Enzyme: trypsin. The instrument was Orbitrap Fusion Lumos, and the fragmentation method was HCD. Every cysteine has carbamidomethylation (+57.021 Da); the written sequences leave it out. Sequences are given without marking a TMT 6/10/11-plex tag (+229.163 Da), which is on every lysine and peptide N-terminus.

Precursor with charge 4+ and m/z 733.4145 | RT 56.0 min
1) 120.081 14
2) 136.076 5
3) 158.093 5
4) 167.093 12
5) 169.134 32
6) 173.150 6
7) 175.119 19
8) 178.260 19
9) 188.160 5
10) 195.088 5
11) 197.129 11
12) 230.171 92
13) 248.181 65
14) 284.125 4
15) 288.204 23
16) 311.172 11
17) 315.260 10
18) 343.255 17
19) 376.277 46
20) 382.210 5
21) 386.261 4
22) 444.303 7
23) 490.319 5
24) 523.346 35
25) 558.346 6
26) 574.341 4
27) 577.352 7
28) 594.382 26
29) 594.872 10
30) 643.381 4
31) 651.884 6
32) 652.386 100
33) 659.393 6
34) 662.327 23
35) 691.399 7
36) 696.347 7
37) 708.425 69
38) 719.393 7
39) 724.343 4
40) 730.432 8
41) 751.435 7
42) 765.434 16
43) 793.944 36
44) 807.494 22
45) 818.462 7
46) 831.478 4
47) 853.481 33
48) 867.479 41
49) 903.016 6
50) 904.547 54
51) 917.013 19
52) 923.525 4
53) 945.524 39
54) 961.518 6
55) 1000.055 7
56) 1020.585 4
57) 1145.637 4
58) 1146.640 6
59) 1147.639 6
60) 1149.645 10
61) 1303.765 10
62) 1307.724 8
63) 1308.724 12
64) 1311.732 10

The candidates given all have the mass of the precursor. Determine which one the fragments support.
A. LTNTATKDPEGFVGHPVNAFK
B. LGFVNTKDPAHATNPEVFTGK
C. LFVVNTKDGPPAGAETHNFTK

Option A. Tally of matched b and y ions: 20 for A, 3 for B and 3 for C.

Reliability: 99%
Annotation: b8^2 at 652.386, whole tag at 230.171, y4 at 708.425, y6 at 904.547, y1 at 376.277, b12^2 at 867.479, b14^2 at 945.524, b11^2 at 793.944, y2 at 523.346, PV-CO internal at 169.134, y3 at 594.382, y5 at 807.494, b13^2 at 917.013, b1 at 343.255, b10^2 at 765.434, immonium F at 120.081, GH-CO internal at 167.093, PVN internal at 311.172, PV internal at 197.129, a1 at 315.260, b7^2 at 594.872, b8 at 1303.765, b5 at 730.432, y4-NH3 at 691.399, b2 at 444.303, y3-NH3 at 577.352, b3 at 558.346, b4 at 659.393, PVNA internal at 382.210, GH internal at 195.088, b6 at 831.478, PEG internal at 284.125, TKD internal at 574.341, b8-H2O^2 at 643.381